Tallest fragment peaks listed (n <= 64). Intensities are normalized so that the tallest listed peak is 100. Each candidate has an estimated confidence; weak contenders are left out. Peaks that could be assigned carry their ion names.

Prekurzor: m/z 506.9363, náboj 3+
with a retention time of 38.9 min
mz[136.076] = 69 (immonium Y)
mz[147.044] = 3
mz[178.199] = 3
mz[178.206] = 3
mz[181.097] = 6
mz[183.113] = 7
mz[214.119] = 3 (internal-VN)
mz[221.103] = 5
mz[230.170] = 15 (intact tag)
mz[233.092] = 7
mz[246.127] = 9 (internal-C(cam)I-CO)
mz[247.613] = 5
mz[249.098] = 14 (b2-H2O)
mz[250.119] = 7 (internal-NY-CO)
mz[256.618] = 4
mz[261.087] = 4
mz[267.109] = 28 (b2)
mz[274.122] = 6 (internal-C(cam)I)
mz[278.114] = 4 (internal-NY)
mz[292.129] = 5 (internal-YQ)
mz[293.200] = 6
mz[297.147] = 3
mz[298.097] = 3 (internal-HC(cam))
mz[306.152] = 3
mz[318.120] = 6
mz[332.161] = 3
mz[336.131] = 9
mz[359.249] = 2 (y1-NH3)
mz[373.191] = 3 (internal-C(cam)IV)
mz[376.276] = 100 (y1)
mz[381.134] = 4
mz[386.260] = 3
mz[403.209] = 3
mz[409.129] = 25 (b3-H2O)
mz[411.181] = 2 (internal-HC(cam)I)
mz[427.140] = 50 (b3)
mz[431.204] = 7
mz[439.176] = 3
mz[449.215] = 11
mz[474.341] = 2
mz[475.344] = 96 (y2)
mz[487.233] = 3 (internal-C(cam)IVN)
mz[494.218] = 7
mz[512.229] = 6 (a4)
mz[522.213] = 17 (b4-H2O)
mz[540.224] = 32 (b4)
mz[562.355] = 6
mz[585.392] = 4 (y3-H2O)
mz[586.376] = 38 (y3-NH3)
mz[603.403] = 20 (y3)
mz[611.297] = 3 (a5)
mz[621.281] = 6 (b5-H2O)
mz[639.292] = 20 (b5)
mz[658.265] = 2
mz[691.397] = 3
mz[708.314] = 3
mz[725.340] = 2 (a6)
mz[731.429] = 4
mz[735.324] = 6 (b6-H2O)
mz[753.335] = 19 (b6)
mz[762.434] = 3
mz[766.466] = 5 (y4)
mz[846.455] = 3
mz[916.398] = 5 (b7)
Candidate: EHC(cam)IVNYQVK(tmt)
Assignment confidence: high
Chemical formula: C64[13C]4H108N17[15N]O19S | Monoisotopic mass: 1517.7863 Da | Mass error: +0.5 ppm | Matched intensity: 82% | Backbone bonds with an ion: 8 of 9 | Source protein: Carboxymethylenebutenolidase homolog (Cmbl, Q8R1G2) | Residues the ladder does not order: E1-H2

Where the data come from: Species of origin: Mus musculus. Sample conditions: run type: fraction series; material: liver; genotype: Hlcs floxed; time: 24 h fasted; tmt mix: eGFP-injected control and iCre-injected Hlcs liver knockout; fraction: 19. Digestion enzyme: trypsin. The peptide ions were fragmented by HCD; the mass spectrometer was Orbitrap Fusion Lumos.